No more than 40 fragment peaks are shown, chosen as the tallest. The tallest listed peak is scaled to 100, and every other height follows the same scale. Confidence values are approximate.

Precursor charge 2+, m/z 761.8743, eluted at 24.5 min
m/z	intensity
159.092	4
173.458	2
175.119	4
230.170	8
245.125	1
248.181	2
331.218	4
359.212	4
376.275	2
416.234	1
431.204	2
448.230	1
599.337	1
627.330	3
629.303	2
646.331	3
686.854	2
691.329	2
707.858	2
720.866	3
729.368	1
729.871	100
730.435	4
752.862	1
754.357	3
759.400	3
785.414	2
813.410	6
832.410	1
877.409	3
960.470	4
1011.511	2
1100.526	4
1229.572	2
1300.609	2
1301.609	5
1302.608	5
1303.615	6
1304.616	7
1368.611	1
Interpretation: (+229.16)-EGM(+15.99)GAWPTWSR
Assignment confidence: 0.90
PTMs: a TMT 6/10/11-plex tag on the N-terminus and oxidation on M3; Elemental formula: C65[13C]4H100N17[15N]O19S; Theoretical neutral mass: 1521.7237 Da; Error: +6.8 ppm; Intensity explained: 74%; Protein: Lysozyme-like protein 4 (LYZL4, Q96KX0); Position in protein: 119-129; Species: Homo sapiens; Measured neutral mass: 1521.734 Da; Order not fixed by the main ion series: G4-A5, P7-T8, W9-S10
Peak annotations:
- 159.092: imm(W)
- 175.119: y1
- 230.170: intact tag
- 245.125: y2-NH3
- 331.218: a1
- 359.212: b1
- 416.234: b2
- 431.204: y3-NH3
- 448.230: y3
- 627.330: b5-CH4SO
- 629.303: y5-NH3
- 646.331: y5
- 691.329: b5
- 729.871: parent-CH4SO^2
- 752.862: parent-H2O^2
- 813.410: b6-CH4SO
- 832.410: y6
- 877.409: b6
- 960.470: y8
- 1011.511: b8-CH4SO
- 1100.526: y10-CH4SO

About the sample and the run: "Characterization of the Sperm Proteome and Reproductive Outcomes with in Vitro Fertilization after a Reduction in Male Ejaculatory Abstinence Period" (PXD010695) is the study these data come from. Species of origin: Homo sapiens. Digestion of the proteins employed trypsin. The peptide ions were fragmented by HCD; the mass spectrometer was Orbitrap Fusion.